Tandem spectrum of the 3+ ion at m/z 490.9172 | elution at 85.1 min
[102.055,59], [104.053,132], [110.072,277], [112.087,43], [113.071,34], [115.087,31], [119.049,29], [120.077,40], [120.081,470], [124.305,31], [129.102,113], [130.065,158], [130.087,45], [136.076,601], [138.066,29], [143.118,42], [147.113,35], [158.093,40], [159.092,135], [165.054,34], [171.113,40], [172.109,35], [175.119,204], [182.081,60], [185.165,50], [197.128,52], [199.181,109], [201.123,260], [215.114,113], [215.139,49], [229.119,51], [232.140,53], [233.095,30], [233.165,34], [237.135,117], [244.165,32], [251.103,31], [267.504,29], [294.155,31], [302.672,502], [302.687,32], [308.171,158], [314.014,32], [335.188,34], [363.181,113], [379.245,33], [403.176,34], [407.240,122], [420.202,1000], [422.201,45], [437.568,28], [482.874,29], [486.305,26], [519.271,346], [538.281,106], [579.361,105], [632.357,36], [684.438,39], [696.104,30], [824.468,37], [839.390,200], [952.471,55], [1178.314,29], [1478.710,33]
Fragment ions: y1 +R = 175.119, y2 +G = 232.140, y3 +M = 363.181, y4 +G = 420.202, y5 +V = 519.271, y6 +L = 632.357, b2 +LG = 171.113, b3 +H = 308.171, b4 +V = 407.240, b5 +M = 538.281, b7 +WD = 839.390, b8 +L = 952.471, y1-NH3 = 158.093, y2-NH3 = 215.114, y4-NH3 = 403.176, a2 = 143.118, a4 = 379.245, int. DL-CO = 201.123, int. DL = 229.119, int. HV = 237.135, int. GHV = 294.155, Imm-M = 104.053, Imm-H = 110.072, Imm-R-NH3 = 112.087, Imm-W = 159.092
Top hit: LGHVMWDLVGMGR
Estimated confidence: high
Next best: none close
PTMs: none | Precursor error: +1.8 ppm | Bond coverage: 10 of 12 | Order not fixed by the main ion series: L1-G2, W6-D7

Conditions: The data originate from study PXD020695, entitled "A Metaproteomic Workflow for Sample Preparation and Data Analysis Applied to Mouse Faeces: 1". Methodological study of metaproteomics on mouse faeces, assessing sample preparation (with or without low speed centrifugation to remove debris) and data analysis strategies such as metagenome-derived versus single-organism databases and one- versus two-step searches. Metaproteome results are compared with metagenome taxonomy and function. Faecal microbial cells extracted in phosphate/Tween buffer, SDS lysis with bead beating, acetone/methanol precipitation, LysC/trypsin digestion, C18 StageTips; EASY-nLC 1200 with 20 cm C18 column, 113 min gradient, Q Exactive HF top-12 DDA with HCD. Sample details: organism: mouse gut metagenome; material: faeces. Proteins were subjected to digestion with trypsin. The instrument was Q Exactive HF, and the fragmentation method was HCD.